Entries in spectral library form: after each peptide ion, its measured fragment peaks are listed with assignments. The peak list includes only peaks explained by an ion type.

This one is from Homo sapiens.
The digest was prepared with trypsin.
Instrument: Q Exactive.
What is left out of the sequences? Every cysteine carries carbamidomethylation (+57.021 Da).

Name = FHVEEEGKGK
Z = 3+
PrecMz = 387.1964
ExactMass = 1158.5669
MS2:
285.135 <100.0> [b2]
129.102 <84.0> [y1-H2O]
1012.508 <64.5> [y9]
389.252 <45.4> [y4]
384.206 <40.6> [b3]
204.135 <31.0> [y2]
186.123 <26.1> [y2-H2O]
257.140 <24.3> [a2]
776.382 <22.0> [y7]
201.124 <19.7> [int(VE-CO)]
195.130 <17.1> [y4++]
642.291 <17.0> [b5]
518.292 <16.0> [y5]
237.135 <15.3> [int(HV)]
647.339 <15.0> [y6]
500.284 <14.2> [y5-H2O]
495.221 <13.0> [int(HVEE)]
229.119 <13.0> [int(VE)]
250.646 <12.1> [y5-H2O++]
147.113 <11.6> [y1]
209.140 <11.5> [int(HV-CO)]
513.248 <11.3> [b4]
130.086 <11.0> [y1-NH3]
758.368 <10.4> [y7-H2O]
379.688 <8.6> [y7-H2O++]
629.324 <7.6> [y6-H2O]
366.180 <6.8> [int(HVE)]
332.228 <6.7> [y3]
438.227 <4.4> [y8++]
//
Chance of being right: 99%

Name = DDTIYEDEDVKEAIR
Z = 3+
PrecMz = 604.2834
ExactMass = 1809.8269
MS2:
1366.646 <100.0> [y11]
1074.539 <34.3> [y9]
1203.583 <17.2> [y10]
314.097 <16.0> [b3-H2O]
1479.733 <13.6> [y12]
175.119 <12.5> [y1]
332.109 <12.5> [b3]
231.060 <12.0> [b2]
488.280 <11.5> [y4]
616.380 <10.9> [y5]
187.144 <9.6> [int(TI-CO)]
959.508 <9.4> [y8]
1185.567 <9.3> [y10-H2O]
830.473 <9.1> [y7]
215.138 <8.8> [int(TI)]
715.445 <8.3> [y6]
203.065 <5.8> [a2]
157.133 <5.8> [int(AI-CO)]
427.181 <4.4> [b4-H2O]
185.128 <3.8> [int(AI)]
258.143 <3.7> [int(KE)]
//
Chance of being right: 99%